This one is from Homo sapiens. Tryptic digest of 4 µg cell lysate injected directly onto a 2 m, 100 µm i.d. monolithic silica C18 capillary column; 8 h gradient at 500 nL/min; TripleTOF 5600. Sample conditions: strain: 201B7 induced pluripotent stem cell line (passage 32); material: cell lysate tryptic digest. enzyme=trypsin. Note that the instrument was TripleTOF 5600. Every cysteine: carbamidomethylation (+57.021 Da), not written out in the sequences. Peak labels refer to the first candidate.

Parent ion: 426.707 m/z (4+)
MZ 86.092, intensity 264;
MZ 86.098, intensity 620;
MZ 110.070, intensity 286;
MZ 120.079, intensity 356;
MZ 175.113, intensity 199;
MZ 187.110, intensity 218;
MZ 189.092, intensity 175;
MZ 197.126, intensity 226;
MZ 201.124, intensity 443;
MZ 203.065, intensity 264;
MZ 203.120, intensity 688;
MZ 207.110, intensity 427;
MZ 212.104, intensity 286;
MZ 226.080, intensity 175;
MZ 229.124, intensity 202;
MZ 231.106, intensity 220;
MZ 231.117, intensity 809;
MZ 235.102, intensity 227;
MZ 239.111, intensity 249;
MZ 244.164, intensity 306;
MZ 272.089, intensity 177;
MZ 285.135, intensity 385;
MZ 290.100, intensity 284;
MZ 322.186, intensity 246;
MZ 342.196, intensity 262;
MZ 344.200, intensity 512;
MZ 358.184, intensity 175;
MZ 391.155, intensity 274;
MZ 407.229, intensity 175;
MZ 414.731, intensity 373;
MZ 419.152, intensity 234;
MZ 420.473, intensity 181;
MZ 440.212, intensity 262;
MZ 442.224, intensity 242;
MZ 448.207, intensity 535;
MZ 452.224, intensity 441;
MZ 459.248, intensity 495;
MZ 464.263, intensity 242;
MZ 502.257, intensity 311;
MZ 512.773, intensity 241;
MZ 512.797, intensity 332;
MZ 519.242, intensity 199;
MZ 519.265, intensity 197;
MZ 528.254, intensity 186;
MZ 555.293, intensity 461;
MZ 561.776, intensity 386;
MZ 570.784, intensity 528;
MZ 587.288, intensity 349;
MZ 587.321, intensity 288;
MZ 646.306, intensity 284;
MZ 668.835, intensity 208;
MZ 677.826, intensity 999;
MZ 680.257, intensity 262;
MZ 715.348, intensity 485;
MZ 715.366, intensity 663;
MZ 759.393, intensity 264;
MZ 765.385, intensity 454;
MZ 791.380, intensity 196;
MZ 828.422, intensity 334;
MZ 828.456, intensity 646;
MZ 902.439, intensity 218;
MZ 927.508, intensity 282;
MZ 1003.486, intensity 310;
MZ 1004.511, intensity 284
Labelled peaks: y5 (715.37), y6 (828.46), imm(L/I) (86.10), y3 (459.25), y6^2 (414.73), imm(F) (120.08), y8^2 (512.80), imm(H) (110.07), b3 (290.10), y7 (927.51), b2 (203.07), y8^3 (342.20), internal-ENPV (440.21), b6 (680.26), y2 (322.19), y3-NH3 (442.22), y7^2 (464.26), b4-H2O (419.15), b3-H2O (272.09), y5^2 (358.18)
Proposed peptides: {"SDSFENPVLQQHFR": "confident, 99%"}
Mods: none; Molecular formula: C75H110N22O24; Monoisotopic mass: 1702.8063 Da; Explained intensity: 31%; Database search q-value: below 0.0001; Organism: Homo sapiens; Precursor neutral mass: 1702.799 Da; Order not fixed by the main ion series: S1-D2, F4-N6, F13-R14